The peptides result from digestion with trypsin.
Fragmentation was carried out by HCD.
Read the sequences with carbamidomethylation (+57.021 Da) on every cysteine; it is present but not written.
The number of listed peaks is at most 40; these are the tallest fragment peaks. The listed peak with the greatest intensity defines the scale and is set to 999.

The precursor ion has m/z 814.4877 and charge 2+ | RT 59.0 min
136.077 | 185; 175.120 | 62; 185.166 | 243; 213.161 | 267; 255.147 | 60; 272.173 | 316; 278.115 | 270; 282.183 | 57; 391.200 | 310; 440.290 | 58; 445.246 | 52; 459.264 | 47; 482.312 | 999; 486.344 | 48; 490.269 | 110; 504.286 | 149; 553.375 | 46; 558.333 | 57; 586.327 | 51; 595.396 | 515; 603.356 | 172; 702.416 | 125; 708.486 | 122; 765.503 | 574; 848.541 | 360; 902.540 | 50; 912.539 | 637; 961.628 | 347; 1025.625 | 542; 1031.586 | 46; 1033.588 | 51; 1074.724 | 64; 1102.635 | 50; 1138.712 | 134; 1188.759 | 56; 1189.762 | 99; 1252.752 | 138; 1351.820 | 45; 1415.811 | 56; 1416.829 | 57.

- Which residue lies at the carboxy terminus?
  R, arginine.

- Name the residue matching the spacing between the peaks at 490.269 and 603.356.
  They sit 113.087 apart, and that matches leucine or isoleucine (L/I) (residue mass 113.084).

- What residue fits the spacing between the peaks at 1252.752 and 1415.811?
  Taking the difference yields 163.059, in agreement with tyrosine (Y), residue mass 163.063.

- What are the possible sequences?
  1. VLYNLIM(+15.99)GLLPLPR, 99%

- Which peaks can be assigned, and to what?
  136.08 imm. Y, 175.12 y1, 185.17 a2, 213.16 b2, 255.15 y2-NH3, 272.17 y2, 278.12 int YN, 391.20 int LYN, 482.31 y4, 490.27 b4, 504.29 int LYNL, 586.33 b5-NH3, 595.40 y5, 603.36 b5, 708.49 y6, 765.50 y7, 848.54 y8-CH4SO, 912.54 y8, 961.63 y9-CH4SO, 1025.63 y9, 1033.59 b9, 1138.71 y10, 1188.76 y11-CH4SO, 1252.75 y11, 1351.82 y12-CH4SO, 1415.81 y12

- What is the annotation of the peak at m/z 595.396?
  It is y5 at m/z 595.396: the last 5 residues (LPLPR), charge 1+.

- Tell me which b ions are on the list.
  b2, b4, b5 and b9.

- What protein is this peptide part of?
  Bcl-2-binding component 3, isoforms 1/2 (BBC3, Q9BXH1), residues 170 to 183.